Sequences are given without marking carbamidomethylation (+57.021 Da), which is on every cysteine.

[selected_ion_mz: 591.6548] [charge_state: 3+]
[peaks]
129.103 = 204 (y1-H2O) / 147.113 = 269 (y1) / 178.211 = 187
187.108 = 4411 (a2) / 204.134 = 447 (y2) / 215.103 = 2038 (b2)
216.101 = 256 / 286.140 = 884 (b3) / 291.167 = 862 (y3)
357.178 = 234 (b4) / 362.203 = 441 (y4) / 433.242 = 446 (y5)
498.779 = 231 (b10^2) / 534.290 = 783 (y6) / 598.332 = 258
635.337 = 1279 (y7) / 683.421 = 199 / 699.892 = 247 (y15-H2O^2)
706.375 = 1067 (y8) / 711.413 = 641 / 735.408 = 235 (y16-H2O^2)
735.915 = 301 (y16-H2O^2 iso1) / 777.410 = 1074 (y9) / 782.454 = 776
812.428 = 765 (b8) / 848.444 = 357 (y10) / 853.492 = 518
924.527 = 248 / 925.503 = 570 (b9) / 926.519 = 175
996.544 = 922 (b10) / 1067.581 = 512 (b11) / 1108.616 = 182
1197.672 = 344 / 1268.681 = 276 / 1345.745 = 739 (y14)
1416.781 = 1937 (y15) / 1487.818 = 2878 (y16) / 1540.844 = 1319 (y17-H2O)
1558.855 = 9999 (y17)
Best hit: DVAAALRDLAAATTAASGK (99%)
Chemical formula: C74H129N23O27
Calculated monoisotopic mass: 1771.9428 Da
Protein's organism: Trichoplusia ni
Residues the ladder does not order: D1-V2, L6-D8

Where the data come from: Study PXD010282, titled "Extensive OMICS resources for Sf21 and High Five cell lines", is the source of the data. The study covers Spodoptera frugiperda and Trichoplusia ni. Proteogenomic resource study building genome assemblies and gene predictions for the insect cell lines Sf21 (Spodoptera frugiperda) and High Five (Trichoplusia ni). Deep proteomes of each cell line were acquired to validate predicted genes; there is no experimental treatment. Experimental condition: strain: High Five; material: cells; extract: tryptic peptides, high pH reversed-phase prefractionated; method: MaxQuant Andromeda peak list, HCD FTMS. Proteins were subjected to digestion with trypsin. Fragment m/z values are singly charged equivalents where a charge could be assigned, and as recorded otherwise.